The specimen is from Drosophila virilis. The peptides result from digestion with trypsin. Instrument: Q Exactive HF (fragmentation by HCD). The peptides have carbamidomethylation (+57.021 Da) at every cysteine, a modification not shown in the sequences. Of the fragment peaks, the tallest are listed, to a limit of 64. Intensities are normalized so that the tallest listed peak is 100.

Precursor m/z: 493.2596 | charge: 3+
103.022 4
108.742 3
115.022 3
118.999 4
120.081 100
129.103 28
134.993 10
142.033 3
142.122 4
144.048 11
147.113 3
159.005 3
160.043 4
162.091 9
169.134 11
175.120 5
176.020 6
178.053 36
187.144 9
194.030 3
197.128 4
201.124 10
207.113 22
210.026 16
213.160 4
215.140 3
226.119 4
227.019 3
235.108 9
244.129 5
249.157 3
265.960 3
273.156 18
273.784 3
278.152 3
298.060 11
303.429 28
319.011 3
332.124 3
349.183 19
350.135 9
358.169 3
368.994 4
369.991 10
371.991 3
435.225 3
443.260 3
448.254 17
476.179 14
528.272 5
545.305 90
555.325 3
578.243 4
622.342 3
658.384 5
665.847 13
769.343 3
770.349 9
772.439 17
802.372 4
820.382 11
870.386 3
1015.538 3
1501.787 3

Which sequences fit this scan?
FSDIDKNLPVSSR
Estimated confidence: 99%

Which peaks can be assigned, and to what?
120.081 -> Imm-F, 169.134 -> internal-PV-28, 175.120 -> y(1), 197.128 -> internal-PV, 207.113 -> a(2), 235.108 -> b(2), 244.129 -> internal-DK, 273.156 -> y(5)^2+, 332.124 -> b(3)-18, 349.183 -> y(3), 350.135 -> b(3), 358.169 -> internal-DKN, 448.254 -> y(4), 528.272 -> y(5)-17, 545.305 -> y(5), 578.243 -> b(5), 622.342 -> y(11)^2+, 658.384 -> y(6), 665.847 -> y(12)^2+, 772.439 -> y(7), 802.372 -> b(7)-18, 820.382 -> b(7), 1015.538 -> y(9)

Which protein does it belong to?
Uncharacterized protein (Dvir\GJ21068, B4LN73), residues 289 to 301.

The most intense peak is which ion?
The ion Imm-F gives the peak at m/z 120.081; it corresponds to the immonium ion of phenylalanine.

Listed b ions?
b2, b3, b5 and b7.

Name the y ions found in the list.
y1, y3, y4, y5, y6, y7, y9, y11 and y12.